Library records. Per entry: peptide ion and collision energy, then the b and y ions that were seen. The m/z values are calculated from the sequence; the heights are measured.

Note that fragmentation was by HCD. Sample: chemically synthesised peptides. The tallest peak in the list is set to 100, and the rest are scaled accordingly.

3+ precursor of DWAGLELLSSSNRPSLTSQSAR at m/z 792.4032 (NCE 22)
175.119=8 y1, 302.114=68 b2
373.151=24 b3, 430.172=20 b4
543.256=21 b5, 608.823=14 y11++
652.339=21 y12++, 672.299=13 b6
695.855=42 y13++, 715.357=11 b13++
739.371=99 y14++, 785.383=26 b7
795.913=86 y15++, 852.455=53 y16++
898.467=14 b8, 916.977=93 y17++
946.495=14 y9, 973.519=23 y18++
1002.029=96 y19++, 1037.548=100 y20++

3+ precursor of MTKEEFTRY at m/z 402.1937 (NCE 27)
182.081=3 y1, 220.119=1 y3++
233.095=3 b2, 245.620=1 b4++
293.653=4 y4++, 310.141=1 b5++
338.182=9 y2, 383.676=1 b6++
422.695=1 y6++, 434.199=1 b7++
439.230=43 y3, 486.743=47 y7++
490.233=2 b4, 512.250=1 b8++
537.267=100 y8++, 586.298=27 y4
619.276=3 b5, 715.341=24 y5
766.344=1 b6, 844.384=64 y6
972.479=1 y7

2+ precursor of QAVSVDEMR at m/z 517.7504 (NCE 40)
175.119=60 y1, 200.103=20 b2
306.159=66 y2, 435.202=52 y3
550.229=47 y4, 649.297=27 y5
736.329=100 y6, 835.398=44 y7
906.435=19 y8

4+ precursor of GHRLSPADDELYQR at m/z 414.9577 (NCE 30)
175.119=22 y1, 195.088=4 b2
233.624=5 y3++, 276.156=4 b5++
303.178=27 y2, 324.682=7 b6++
351.189=6 b3, 360.201=13 b7++
417.714=19 b8++, 464.273=4 b4
466.241=100 y3, 475.228=48 b9++
539.749=15 b10++, 551.305=25 b5
579.325=21 y4, 596.291=2 b11++
719.395=7 b7, 834.422=7 b8
949.449=17 b9, 1078.491=4 b10

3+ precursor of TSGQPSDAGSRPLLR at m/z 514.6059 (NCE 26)
175.119=1 y1, 189.087=12 b2
246.108=1 b3, 374.167=7 b4
399.751=1 y7++, 435.269=8 y8++
492.783=1 y9++, 498.340=1 y4
536.299=2 y10++, 584.825=100 y11++
648.855=5 y12++, 673.279=1 b7
677.365=39 y13++, 720.881=9 y14++

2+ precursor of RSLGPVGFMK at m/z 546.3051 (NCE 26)
147.113=57 y1, 278.153=41 y2
334.198=12 b7++, 357.224=7 b3
407.732=6 b8++, 414.246=4 b4
425.222=6 y3, 482.243=18 y4
610.367=14 b6, 667.389=44 b7
814.457=100 b8, 945.497=64 b9

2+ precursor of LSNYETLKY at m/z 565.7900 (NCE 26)
182.081=30 y1, 201.123=44 b2
310.176=36 y2, 315.166=12 b3
408.711=1 y6++, 423.260=9 y3
465.732=7 y7++, 475.253=3 b8++
478.230=6 b4, 509.248=3 y8++
524.308=23 y4, 607.272=5 b5
653.350=35 y5, 708.320=11 b6
816.414=35 y6, 821.404=10 b7
930.457=86 y7, 949.499=3 b8
1017.489=100 y8

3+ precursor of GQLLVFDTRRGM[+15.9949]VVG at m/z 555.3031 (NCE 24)
175.108=1 y2, 186.087=51 b2
299.171=17 b3, 412.255=3 b4
446.245=8 y8++, 503.759=1 y9++
511.324=1 b5, 577.293=15 y10++
626.827=42 y11++, 683.369=74 y12++
739.911=100 y13++, 745.401=2 b13++
794.935=2 b14++

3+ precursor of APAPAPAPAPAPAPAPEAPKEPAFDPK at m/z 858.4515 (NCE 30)
147.113=13 y1, 169.097=41 b2
240.134=25 b3, 244.166=100 y2
337.187=53 b4, 408.224=18 b5
505.277=24 b6, 514.774=3 y9++
550.293=3 y10++, 576.314=19 b7
663.340=29 y12++, 673.367=9 b8
674.351=15 y6, 744.404=22 b9
747.385=15 y14++, 803.393=4 y7
831.430=12 y16++, 841.457=11 b10
912.494=28 b11, 915.475=15 y18++
950.502=4 b21++, 950.994=5 y19++
999.520=18 y20++, 1028.541=19 y9
1080.584=22 b13, 1083.565=13 y22++
1099.578=6 y10, 1165.594=9 b25++
1248.674=9 b15, 1325.674=14 y12
1493.763=9 y14, 1661.853=5 y16

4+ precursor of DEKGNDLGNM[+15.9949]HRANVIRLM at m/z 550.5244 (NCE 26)
150.058=35 y1, 245.077=12 b2
330.135=11 b6++, 457.576=8 y11+++
476.583=22 y12+++, 486.792=6 y8++
514.278=81 y13+++, 555.322=17 y9++
590.635=6 y15+++, 609.642=33 y16+++
628.839=13 y10++, 652.340=41 y17+++
659.263=70 b6, 685.861=20 y11++
714.372=100 y12++

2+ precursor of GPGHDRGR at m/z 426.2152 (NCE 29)
155.081=30 b2, 175.119=57 y1
232.140=39 y2, 320.667=59 y5++
349.178=16 y6++, 388.242=87 y3
397.704=46 y7++, 464.189=100 b5

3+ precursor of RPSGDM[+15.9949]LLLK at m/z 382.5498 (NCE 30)
147.113=79 y1, 254.161=29 b2
257.124=4 b5++, 260.197=44 y2
330.642=5 b6++, 341.193=31 b3
373.281=24 y3, 398.215=26 b4
486.365=25 y4, 513.242=100 b5
660.277=32 b6, 773.361=14 b7